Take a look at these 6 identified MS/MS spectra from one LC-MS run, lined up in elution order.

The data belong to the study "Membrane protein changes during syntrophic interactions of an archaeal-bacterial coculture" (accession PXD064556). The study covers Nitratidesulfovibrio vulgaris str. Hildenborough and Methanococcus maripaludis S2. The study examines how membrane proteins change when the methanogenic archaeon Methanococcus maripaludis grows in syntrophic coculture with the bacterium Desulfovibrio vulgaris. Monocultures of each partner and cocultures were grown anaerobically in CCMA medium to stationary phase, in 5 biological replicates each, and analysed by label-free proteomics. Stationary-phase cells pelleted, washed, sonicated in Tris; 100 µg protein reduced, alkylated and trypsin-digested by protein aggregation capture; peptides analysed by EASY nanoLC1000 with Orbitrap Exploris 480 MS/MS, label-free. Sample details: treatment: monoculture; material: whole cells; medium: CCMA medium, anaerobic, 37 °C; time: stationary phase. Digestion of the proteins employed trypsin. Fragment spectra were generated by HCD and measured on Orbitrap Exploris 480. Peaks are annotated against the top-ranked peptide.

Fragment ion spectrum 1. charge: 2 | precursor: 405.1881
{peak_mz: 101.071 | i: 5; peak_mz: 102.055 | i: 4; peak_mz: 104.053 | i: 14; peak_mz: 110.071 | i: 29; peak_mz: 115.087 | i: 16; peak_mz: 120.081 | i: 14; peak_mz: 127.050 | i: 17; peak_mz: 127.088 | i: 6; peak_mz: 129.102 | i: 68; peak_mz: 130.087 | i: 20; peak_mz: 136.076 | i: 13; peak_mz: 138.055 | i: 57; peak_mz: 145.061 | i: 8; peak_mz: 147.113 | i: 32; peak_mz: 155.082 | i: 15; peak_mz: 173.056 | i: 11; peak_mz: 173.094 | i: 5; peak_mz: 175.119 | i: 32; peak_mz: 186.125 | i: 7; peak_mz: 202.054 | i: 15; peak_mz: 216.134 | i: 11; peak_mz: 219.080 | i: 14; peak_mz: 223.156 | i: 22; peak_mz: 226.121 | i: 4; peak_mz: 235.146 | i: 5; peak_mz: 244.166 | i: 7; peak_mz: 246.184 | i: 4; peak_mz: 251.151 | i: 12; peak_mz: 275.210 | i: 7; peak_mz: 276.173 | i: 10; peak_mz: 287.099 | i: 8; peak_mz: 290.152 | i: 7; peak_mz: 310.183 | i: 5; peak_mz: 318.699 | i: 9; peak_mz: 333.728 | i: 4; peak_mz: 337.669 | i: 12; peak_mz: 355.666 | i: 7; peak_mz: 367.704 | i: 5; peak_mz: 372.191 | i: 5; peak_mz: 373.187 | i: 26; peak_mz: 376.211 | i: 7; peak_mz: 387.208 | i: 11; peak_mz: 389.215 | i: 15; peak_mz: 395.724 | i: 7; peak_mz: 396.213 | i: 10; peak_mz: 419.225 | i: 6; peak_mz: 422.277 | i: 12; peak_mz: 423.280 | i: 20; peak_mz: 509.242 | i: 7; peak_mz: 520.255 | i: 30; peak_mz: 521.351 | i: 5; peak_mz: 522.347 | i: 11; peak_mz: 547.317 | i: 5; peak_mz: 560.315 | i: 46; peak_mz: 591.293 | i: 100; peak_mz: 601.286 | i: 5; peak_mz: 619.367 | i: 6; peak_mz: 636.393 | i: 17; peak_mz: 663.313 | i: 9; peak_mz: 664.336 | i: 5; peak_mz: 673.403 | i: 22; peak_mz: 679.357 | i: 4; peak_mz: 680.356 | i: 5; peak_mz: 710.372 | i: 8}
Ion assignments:
ion	m/z
y1 +R	175.119
y3 +VD	389.215
y4 +M	520.255
y5 +A	591.293
b2 +AM(ox)	219.080
y3-17	372.191
b2-64	155.082
precursor-64^2	373.187
Imm-M	104.053
Leading candidate: AM(ox)AMVDR [very likely]
Calculated monoisotopic mass: 808.3571 Da | Error: +5.6 ppm | Bonds covered: 4 of 6 | Protein: Phosphoesterase, RecJ-like:RNA binding S1:OB-fold nucleic acid binding domain Related protein (MMP1314, Q6LXN5)

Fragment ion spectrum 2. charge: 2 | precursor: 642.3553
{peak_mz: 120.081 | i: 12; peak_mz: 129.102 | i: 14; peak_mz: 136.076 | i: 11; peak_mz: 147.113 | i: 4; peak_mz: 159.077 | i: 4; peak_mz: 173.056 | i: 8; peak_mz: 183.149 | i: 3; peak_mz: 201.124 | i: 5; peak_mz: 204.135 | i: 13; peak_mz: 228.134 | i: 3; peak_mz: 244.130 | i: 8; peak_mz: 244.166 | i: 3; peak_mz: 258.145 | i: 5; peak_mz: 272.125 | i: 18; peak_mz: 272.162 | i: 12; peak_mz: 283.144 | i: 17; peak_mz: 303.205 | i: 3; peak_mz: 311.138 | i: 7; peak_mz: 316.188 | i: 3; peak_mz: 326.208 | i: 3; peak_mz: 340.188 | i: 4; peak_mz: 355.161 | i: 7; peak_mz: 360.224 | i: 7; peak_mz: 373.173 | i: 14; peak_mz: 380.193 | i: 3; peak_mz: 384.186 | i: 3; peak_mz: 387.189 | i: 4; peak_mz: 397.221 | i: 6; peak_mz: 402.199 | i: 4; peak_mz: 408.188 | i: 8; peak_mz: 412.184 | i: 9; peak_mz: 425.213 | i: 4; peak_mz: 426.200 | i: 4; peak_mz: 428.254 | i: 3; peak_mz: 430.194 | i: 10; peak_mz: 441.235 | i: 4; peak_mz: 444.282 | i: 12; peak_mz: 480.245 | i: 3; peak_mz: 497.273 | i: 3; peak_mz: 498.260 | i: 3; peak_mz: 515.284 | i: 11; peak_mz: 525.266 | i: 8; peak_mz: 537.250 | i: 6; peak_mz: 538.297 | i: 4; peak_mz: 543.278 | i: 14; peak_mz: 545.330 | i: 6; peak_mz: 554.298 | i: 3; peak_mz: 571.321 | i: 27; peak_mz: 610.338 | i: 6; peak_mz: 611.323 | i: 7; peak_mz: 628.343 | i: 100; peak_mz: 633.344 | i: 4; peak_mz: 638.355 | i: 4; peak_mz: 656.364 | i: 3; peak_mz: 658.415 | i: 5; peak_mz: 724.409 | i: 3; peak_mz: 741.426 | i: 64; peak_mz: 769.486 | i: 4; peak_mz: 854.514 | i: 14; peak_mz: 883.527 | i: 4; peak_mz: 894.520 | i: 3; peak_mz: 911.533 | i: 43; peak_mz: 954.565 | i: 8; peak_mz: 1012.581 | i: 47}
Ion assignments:
ion	m/z
y1 +K	147.113
y2 +G	204.135
y3 +V	303.205
y4 +G	360.224
y6 +PN	571.321
y7 +G	628.343
y8 +L	741.426
y9 +L	854.514
y10 +G	911.533
y11 +T	1012.581
b2 +DG	173.056
b3 +V	272.125
b4 +T	373.173
b5 +G	430.194
b6 +L	543.278
b7 +L	656.364
y1-18	129.102
y6-17	554.298
b4-18	355.161
b5-18	412.184
b6-18	525.266
b7-18	638.355
a3	244.130
a5	402.199
a6	515.284
precursor-18^2	633.344
int(TG)	159.077
int(VT)	201.124
int(GVT)	258.145
int(TGL)	272.162
int(PNGVG)	425.213
Leading candidate: DGVTGLLGPNGVGK [near certain]
Calculated monoisotopic mass: 1282.6881 Da | Error: +6.2 ppm | Bonds covered: 11 of 13 | Protein: RNase L inhibitor (MMP0382, Q6M089)

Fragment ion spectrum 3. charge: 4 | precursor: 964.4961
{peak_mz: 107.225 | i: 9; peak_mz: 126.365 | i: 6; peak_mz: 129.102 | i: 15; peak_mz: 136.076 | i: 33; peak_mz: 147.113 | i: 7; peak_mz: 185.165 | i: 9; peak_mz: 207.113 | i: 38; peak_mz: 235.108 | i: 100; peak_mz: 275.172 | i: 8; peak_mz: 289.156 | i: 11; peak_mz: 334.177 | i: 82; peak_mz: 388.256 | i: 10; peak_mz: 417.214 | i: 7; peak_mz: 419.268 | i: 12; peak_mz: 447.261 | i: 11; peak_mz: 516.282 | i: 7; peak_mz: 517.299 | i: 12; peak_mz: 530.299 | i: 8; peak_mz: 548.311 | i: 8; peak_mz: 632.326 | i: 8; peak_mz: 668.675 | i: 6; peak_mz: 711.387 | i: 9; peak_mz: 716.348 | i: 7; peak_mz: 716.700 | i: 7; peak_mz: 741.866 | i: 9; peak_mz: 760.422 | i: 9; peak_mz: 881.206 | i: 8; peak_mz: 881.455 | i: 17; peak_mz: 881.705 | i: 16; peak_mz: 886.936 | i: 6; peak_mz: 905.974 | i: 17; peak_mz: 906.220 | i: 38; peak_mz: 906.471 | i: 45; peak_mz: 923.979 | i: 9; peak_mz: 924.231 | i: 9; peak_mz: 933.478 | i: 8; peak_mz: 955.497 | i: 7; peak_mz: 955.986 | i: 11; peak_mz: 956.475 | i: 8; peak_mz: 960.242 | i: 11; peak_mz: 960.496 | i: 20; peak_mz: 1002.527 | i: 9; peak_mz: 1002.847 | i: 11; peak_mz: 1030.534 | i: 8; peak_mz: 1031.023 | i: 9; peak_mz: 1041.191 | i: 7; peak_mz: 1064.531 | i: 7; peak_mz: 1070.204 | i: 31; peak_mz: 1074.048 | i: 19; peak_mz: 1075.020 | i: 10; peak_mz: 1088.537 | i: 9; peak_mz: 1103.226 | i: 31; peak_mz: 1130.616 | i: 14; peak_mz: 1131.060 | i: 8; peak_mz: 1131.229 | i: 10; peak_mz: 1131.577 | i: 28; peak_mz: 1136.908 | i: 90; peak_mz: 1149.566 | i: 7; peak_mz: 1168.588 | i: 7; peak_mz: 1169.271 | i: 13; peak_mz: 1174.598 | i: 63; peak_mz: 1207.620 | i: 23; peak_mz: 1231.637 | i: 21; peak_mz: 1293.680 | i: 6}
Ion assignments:
ion	m/z
y1 +K	147.113
y3 +GA	275.172
y4 +L	388.256
y5 +E	517.299
y6 +D	632.326
y7 +K	760.422
y12	1293.680
y13^2 +K	711.387
y17^2	933.478
y20^2 +SGH	1074.048
y27^3	1002.847
y28^3 +D	1041.191
y29^3 +S	1070.204
y30^3 +V	1103.226
y31^3 +T	1136.908
y32^3 +I	1174.598
y32^4	881.206
y33^3 +V	1207.620
y33^4	905.974
b2 +YA	235.108
b3 +V	334.177
b4 +I	447.261
b5 +T	548.311
b13^2	741.866
y1-18	129.102
b5-18	530.299
a2	207.113
a4	419.268
precursor-17^4	960.242
Imm-Y	136.076
y32^4 isotope	881.455
y32^4 2nd isotope	881.705
y33^4 isotope	906.220
y33^4 2nd isotope	906.471
precursor-17^4 isotope	960.496
Leading candidate: YAVITVSDSRFNEIISGHDITDKSGEFLKDELGAK [near certain]
Calculated monoisotopic mass: 3853.9374 Da | Error: +4.6 ppm | Bonds covered: 18 of 34 | Protein: Molybdenum cofactor biosynthesis protein (moaB, Q6LX67)

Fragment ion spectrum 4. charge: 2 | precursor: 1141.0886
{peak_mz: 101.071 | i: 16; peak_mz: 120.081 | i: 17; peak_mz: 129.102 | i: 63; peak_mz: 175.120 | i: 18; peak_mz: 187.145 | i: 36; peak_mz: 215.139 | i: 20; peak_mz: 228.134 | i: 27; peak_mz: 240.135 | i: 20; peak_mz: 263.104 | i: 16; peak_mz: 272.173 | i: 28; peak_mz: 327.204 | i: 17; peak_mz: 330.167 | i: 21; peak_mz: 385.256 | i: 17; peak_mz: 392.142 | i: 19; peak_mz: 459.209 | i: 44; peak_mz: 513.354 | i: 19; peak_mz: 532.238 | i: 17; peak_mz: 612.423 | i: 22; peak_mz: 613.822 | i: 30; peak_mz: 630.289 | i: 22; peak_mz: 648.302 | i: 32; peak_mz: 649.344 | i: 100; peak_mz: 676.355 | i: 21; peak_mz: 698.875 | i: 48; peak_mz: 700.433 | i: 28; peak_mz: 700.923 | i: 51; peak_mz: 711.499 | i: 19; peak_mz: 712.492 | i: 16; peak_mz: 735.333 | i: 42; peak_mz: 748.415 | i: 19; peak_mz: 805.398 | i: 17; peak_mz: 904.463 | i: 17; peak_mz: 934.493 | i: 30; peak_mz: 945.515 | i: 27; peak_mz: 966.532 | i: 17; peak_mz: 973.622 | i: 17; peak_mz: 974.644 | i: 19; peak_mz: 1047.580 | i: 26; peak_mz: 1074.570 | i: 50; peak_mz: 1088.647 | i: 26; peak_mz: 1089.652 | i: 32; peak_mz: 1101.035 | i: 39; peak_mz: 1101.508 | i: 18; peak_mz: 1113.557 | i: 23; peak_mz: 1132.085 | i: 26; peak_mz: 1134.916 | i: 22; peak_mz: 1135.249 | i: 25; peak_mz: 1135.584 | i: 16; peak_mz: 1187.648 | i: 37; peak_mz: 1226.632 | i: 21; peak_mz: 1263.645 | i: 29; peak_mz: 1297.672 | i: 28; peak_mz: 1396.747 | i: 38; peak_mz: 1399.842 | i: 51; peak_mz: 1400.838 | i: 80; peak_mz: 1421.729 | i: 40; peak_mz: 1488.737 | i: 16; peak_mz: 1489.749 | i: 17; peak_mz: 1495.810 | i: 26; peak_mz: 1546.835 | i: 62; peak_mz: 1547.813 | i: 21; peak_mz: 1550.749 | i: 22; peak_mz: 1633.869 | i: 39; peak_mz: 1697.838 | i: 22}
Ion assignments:
ion	m/z
y6	676.355
y7 +E	805.398
y8 +V	904.463
y10 +GI	1074.570
y11 +I	1187.648
y14 +PYV	1546.835
y15 +S	1633.869
y17^2 +KQ	945.515
b2 +DF	263.104
b3 +E	392.142
b5 +KQ	648.302
b6 +S	735.333
y1-18	129.102
b5-18	630.289
precursor-18^2	1132.085
Imm-Q	101.071
Imm-F	120.081
Leading candidate: DFEKQSPYVIGIVELEEGTK [very likely]
Calculated monoisotopic mass: 2280.1525 Da | Error: +4.4 ppm | Bonds covered: 9 of 19 | Protein: Transcriptional regulator (MMP1213, Q6LXY1)
Likely also present: TLDEIQNDVTKETPASFEPTIDYVVVKIPR (3+), giving y1 175.120, b2 215.139, y2 272.173, b3 330.167, y3 385.256, b4 459.209, y4 513.354, y5 612.423, y8 973.622, y9 1088.647, y12 1399.842

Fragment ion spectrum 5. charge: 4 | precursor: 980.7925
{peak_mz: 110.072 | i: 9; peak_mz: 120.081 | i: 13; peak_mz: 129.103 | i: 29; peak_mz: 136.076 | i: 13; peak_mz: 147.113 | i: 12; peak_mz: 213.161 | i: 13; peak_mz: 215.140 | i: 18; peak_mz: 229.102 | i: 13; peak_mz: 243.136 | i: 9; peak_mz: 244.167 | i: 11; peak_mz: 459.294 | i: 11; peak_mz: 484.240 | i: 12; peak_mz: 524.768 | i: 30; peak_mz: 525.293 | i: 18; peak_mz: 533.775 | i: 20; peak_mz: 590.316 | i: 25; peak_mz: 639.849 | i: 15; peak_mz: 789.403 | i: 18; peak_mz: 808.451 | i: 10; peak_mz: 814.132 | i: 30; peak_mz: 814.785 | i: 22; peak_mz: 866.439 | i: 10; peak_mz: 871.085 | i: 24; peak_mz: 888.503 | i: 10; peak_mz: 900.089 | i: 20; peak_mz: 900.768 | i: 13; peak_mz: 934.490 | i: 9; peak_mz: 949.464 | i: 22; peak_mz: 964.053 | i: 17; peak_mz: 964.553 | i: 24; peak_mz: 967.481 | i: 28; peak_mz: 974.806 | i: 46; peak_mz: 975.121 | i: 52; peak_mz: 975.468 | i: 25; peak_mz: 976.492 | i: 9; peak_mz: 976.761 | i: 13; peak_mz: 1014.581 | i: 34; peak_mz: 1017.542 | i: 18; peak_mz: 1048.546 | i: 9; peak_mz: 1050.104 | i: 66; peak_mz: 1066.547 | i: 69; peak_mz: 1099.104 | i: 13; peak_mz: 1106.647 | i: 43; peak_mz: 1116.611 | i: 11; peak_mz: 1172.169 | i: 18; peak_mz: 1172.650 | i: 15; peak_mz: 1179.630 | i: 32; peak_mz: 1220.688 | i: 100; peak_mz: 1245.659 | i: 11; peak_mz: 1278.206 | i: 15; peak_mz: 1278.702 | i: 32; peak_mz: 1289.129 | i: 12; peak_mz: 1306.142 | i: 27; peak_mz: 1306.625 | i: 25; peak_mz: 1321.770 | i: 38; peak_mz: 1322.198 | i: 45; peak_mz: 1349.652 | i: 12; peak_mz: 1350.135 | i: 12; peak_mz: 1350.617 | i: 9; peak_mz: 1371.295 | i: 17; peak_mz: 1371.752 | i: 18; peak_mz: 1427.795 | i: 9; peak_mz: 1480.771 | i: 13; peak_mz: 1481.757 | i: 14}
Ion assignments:
ion	m/z
y1 +K	147.113
y2 +P	244.167
y4 +SK	459.294
y17^2	964.053
y18^2 +T	1014.581
y19^2 +A	1050.104
y20^2 +I	1106.647
y21^2 +M	1172.169
y22^2 +P	1220.688
y22^3	814.132
y23^2 +D	1278.206
y26^2 +IVS	1427.795
b8	866.439
b9 +T	967.481
b10 +V	1066.547
b11 +I	1179.630
b12 +V	1278.702
b14 +SD	1480.771
y1-18	129.103
b9-18	949.464
b10-18	1048.546
int(VI)	213.161
int(TL)	215.140
int(PM)	229.102
Imm-H	110.072
Imm-F	120.081
y17^2 isotope	964.553
Leading candidate: VPQVTPEDTVIVSDPMIATGSTLIHVLKEFKDSKPK [very likely]
Calculated monoisotopic mass: 3919.1016 Da | Error: +10.0 ppm | Bonds covered: 15 of 35 | Protein: Uracil phosphoribosyltransferase (upp, Q6LZE9)

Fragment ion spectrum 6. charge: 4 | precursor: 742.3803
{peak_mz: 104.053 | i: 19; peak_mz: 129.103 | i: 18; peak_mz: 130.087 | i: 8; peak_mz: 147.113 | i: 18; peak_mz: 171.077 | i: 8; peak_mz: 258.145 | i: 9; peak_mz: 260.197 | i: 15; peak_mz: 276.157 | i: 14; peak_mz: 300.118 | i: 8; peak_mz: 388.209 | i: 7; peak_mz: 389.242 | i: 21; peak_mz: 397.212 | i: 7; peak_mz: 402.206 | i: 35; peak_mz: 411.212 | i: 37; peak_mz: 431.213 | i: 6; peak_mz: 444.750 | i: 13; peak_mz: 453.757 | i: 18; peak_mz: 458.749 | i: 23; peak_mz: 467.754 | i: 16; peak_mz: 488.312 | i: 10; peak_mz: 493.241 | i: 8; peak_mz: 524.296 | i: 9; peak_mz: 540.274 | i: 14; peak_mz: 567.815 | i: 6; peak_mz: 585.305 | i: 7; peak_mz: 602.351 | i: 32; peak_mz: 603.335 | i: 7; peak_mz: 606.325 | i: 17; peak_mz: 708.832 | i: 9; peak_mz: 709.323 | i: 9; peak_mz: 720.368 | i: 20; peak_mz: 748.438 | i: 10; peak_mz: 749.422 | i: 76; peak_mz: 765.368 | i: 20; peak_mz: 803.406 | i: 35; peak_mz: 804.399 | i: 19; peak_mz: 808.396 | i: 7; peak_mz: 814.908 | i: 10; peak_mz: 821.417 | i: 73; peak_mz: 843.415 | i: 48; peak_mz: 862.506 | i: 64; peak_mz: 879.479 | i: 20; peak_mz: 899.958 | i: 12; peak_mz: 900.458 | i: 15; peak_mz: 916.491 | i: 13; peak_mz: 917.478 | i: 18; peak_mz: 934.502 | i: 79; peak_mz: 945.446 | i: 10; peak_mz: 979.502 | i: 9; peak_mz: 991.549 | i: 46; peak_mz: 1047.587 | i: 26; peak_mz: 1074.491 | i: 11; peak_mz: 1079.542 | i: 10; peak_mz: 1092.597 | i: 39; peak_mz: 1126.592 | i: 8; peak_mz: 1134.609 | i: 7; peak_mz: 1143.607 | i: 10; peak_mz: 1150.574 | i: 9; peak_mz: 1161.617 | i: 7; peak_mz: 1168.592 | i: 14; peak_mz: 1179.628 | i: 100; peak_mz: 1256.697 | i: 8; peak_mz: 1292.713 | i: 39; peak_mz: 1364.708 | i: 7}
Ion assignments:
ion	m/z
y1 +K	147.113
y2 +L	260.197
y7	808.396
y8 +H	945.446
y9 +E	1074.491
y12^2 +DNI	708.832
y13^2 +I	765.368
y14^2 +V	814.908
y15^2 +G	843.415
y16^2 +L	899.958
b7	748.438
b8 +M	879.479
b11 +MSA	1168.592
b20^3	720.368
y1-18	129.103
y1-17	130.087
b10-18	1079.542
b10-18^2	540.274
b11-18	1150.574
Imm-M	104.053
y16^2 isotope	900.458
Leading candidate: ISVHPTLMMSALGVIDNIEHTNSMDLK [very likely]
Calculated monoisotopic mass: 2965.4711 Da | Error: +7.1 ppm | Bonds covered: 12 of 26 | Protein: Phosphoribosylformylglycinamidine synthase subunit PurL (purL, Q6M0T9)
Likely also present: SGKGYLNTLISTELFNVLEK (3+), giving y2 276.157, y3 389.242, y4 488.312, b5 493.241, y5 602.351, b6 606.325, y6 749.422, b8 821.417, y7 862.506, b9 934.502, y8 991.549, b10 1047.587, y9 1092.597, y10 1179.628, y11 1292.713, b13 1364.708